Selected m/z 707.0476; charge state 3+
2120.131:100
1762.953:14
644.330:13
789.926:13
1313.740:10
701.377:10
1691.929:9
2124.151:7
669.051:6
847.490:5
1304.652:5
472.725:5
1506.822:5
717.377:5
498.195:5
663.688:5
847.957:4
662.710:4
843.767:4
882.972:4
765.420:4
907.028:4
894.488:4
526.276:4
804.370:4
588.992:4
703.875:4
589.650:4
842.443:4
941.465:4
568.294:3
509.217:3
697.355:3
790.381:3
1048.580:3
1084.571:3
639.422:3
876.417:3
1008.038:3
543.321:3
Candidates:
- DQLALEHLDRPQLVALC(cam)K - weak, 60%
Peak identities:
789.926 → y13++
1691.929 → y14
1762.953 → y15
765.420 → b13++
790.381 → b7-NH3
701.377 → precursor-NH3+++

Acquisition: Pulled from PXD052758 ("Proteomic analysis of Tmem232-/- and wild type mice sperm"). Sampled organism(s): Mus musculus. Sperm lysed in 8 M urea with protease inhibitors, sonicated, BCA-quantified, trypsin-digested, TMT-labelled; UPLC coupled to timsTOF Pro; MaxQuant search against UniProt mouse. Conditions of this sample: material: sperm from caudal epididymis; time: 8 weeks old; multiplexed genotypes: Tmem232 knockout and wild type. For digestion, trypsin was used. The spectra were recorded on timsTOF Pro. The peak lists were processed by MaxQuant, which moves fragments of known charge to their 1+ m/z.